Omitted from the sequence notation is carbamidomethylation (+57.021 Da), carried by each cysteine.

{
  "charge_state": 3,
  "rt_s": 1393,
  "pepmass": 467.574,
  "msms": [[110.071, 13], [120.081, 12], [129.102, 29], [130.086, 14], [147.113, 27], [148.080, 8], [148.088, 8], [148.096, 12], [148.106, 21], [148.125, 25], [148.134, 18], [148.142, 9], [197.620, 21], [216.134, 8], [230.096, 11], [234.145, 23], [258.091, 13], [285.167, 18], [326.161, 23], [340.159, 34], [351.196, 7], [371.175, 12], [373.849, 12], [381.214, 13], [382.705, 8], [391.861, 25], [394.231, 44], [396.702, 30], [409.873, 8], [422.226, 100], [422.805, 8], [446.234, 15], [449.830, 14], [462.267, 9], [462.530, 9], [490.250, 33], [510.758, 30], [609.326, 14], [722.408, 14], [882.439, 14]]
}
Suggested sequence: RQHPCLVEFSK
How sure: 99%
Mods: only the fixed ones | Molecular formula: C61H97N19O17S | Monoisotopic mass: 1399.7031 Da | Explained intensity: 68% | Cleavages seen: 9 of 10 | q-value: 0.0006 | Residues the ladder does not order: R1-Q2
Identified fragments:
H immonium: 110.071
F immonium: 120.081
y1-H2O: 129.102
y1-NH3: 130.086
y1: 147.113
y2-H2O: 216.134
internal PC-CO: 230.096
y2: 234.145
internal PC: 258.091
b2: 285.167
b5^2+: 340.159
internal PCL: 371.175
y3: 381.214
a3: 394.231
b6^2+: 396.702
b3: 422.226
b7^2+: 446.234
y8^2+: 490.250
b8^2+: 510.758
y5: 609.326
y6: 722.408
y7: 882.439

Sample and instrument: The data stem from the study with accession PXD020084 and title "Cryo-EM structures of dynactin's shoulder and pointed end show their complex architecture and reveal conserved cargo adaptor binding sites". The sample was taken from Homo sapiens. Purified dynactin crosslinked with BS3, acetone precipitated, reduced, alkylated, Lys-C/trypsin digested; crosslinks enriched by SCX or peptide SEC fractionation; nanoLC on 50 cm EASY-Spray column, Orbitrap Fusion Lumos data-dependent acquisition. Protease for the digest: trypsin. Source instrument: Orbitrap Fusion Lumos.